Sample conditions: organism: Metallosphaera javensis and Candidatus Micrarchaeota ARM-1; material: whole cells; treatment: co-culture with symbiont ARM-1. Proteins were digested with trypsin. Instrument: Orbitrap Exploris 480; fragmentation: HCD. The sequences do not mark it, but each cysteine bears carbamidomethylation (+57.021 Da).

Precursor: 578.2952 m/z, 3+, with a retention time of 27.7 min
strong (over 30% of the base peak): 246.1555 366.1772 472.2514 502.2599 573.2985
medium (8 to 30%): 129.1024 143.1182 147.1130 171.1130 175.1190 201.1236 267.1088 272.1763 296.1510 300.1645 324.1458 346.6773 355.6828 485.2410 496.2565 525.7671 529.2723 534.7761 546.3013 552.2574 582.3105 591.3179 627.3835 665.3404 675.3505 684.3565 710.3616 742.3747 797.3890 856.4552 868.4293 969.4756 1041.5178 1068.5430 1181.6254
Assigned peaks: none
Best match: not identified
Neutral mass: 1731.864 Da